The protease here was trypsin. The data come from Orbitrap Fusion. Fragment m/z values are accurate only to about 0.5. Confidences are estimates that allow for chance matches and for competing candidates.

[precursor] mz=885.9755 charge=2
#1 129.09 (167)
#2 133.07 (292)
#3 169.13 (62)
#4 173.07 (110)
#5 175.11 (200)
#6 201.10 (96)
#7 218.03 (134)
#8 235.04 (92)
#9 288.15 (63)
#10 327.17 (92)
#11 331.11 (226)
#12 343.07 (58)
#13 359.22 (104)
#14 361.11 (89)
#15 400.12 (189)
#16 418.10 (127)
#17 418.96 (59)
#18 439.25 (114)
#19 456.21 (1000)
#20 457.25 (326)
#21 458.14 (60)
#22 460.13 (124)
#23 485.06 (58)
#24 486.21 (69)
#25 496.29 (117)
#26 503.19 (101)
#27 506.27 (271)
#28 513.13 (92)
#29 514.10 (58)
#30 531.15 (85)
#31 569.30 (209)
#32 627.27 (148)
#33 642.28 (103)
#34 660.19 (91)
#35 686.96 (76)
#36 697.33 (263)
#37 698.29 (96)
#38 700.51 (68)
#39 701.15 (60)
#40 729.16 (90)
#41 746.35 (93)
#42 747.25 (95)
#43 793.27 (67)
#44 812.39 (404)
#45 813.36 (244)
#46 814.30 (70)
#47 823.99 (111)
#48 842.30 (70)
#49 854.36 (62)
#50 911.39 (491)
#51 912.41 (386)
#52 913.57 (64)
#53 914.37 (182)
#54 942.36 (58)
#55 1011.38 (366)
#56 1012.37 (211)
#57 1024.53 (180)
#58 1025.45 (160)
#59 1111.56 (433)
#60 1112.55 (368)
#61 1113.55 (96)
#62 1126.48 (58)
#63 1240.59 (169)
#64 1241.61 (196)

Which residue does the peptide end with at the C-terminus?
That is arginine (R).

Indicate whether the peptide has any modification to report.
Yes, the following: carbamidomethylation on C3.

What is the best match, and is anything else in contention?
SLC[Carbamidomethyl]GLESLVDQIPAIR - very high

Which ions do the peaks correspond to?
y1 at 175.11, y2 at 288.15, y3 at 359.22, y4 at 456.21, y5 at 569.30, y6 at 697.33, y7 at 812.39, y8 at 911.39, y9 at 1024.53, y10 at 1111.56, y11 at 1240.59, b2 at 201.10, b3 at 361.11, b4 at 418.10, b5 at 531.15, b6 at 660.19, b7 at 747.25, y4-NH3 at 439.25, b3-H2O at 343.07, b4-H2O at 400.12, b5-H2O at 513.13, b6-H2O at 642.28, b7-H2O at 729.16, b8-H2O at 842.30, b9-NH3 at 942.36, a2 at 173.07, a5 at 503.19, y4 isotope at 457.25, y6 isotope at 698.29, y7 isotope at 813.36, y10 isotope at 1112.55

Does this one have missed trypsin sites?
Count: 0.

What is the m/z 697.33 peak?
m/z: 697.33 | Ion: y6 | Description: the last 6 residues (QIPAIR), charge 1+